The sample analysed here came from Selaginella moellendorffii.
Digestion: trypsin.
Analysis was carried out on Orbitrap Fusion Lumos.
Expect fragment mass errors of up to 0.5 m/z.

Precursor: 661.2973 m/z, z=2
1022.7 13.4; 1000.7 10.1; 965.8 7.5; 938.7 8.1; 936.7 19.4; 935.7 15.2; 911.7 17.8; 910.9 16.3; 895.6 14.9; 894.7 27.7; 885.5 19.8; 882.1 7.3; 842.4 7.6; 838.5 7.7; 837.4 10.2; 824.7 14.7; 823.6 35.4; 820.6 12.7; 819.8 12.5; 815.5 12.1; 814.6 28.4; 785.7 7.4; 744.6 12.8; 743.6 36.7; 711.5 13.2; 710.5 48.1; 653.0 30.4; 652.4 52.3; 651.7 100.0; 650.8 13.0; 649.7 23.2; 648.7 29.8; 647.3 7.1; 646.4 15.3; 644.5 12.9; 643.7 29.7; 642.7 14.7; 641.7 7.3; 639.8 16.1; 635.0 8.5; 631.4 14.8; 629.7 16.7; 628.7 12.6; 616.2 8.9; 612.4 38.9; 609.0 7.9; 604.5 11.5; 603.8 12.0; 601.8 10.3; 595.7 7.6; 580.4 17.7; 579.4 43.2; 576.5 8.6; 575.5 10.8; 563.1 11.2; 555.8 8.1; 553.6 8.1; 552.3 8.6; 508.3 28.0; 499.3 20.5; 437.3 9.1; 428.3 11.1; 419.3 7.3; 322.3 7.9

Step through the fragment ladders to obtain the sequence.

Neutral precursor mass: 1320.580 Da, from m/z 661.2973 at charge 2+.

For the y series, read from the C-terminus and start from water plus a proton (19.018):
y2 322.3: +303.3 = possibly F + R, or M(+15.99) + R (order not shown)
y3 437.3: +115.0 = D
y4 508.3: +71.0 = A
y5 579.4: +71.1 = A
y6 710.5: +131.1 = M
y7 823.6: +113.1 = L/I
y8 894.7: +71.1 = A
y9 965.8: +71.1 = A
y10 1022.7: +56.9 = G
From the last y ion up to MH+: 298.9 = possibly L/I + W (order not shown)

From the N-terminus, the b series, with one proton (1.007) as its origin:
b(n) 428.3: +427.3 = residues left unassigned
b(n) 499.3: +71.0 = A
b(n) 612.4: +113.1 = L/I
b(n) 743.6: +131.2 = M
b(n) 814.6: +71.0 = A
b(n) 885.5: +70.9 = A
b(n) 1000.7: +115.2 = D
Subtract the last b ion from the whole peptide (MH+, less water): 302.9 = possibly F + R, or M(+15.99) + R (order not shown)

From these steps alone: (298.9 Da)GAALMAAD(303.3 Da). Any L could be I.

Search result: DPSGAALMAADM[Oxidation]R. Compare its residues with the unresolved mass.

298.9: DPS, 299.112 by calculation
303.3: M[Oxidation]R, 303.137 by calculation
Peptide mass: 1320.580 Da (calculated).

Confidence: 99%
Assignments:
y2	322.3
y3	437.3
y4	508.3
y5	579.4
y6	710.5
y7	823.6
y8	894.7
y9	965.8
y10	1022.7
b5	428.3
b6	499.3
b7	612.4
b8	743.6
b9	814.6
b10	885.5
b11	1000.7
y3-H2O	419.3
p-H2O 2+	652.4
y5 13C	580.4
y6 13C	711.5
b8 13C	744.6
b9 13C	815.5
y7 13C	824.7
y8 13C	895.6